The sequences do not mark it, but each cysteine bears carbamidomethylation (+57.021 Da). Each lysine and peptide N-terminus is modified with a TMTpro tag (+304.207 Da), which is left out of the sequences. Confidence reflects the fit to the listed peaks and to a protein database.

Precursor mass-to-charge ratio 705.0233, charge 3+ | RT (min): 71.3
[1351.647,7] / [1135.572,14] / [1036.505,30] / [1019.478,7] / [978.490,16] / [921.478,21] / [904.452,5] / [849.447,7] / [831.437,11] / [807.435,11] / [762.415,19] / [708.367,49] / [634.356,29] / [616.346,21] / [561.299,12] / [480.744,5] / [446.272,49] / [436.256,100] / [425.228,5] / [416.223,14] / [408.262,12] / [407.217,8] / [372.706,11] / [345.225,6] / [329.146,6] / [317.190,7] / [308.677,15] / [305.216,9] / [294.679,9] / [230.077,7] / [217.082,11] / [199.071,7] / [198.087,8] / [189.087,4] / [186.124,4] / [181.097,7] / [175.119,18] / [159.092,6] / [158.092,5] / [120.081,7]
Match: MPTQSEVDNVFDTGLR 0.99
PTMs: only the fixed ones | Molecular formula: C84[13C]7H146N22[15N]2O31S | Calculated monoisotopic mass: 2112.0482 Da | Precursor error: -0.1 ppm | Explained intensity: 83% | Bonds covered: 13 of 15 | Organism: Homo sapiens | Precursor neutral mass: 2112.048 Da | Order not shown by the fragments: P2-T3, G14-L15
Matched peaks: 175.119 = y1, 345.225 = y3, 446.272 = y4, 561.299 = y5, 708.367 = y6, 807.435 = y7, 921.478 = y8, 1036.505 = y9, 1135.572 = y10, 1351.647 = y12, 436.256 = b1, 634.356 = b3, 762.415 = b4, 849.447 = b5, 978.490 = b6, 158.092 = y1-NH3, 904.452 = y8-NH3, 1019.478 = y9-NH3, 616.346 = b3-H2O, 831.437 = b5-H2O, 408.262 = a1, 189.087 = int SE-CO, 199.071 = int SE-H2O, 217.082 = int SE, 230.077 = int DN, 329.146 = int VDN, 120.081 = F immonium, 305.216 = intact tag

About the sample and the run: Sample species: Homo sapiens. The sample: material: cells. Enzyme: trypsin. These are HCD spectra.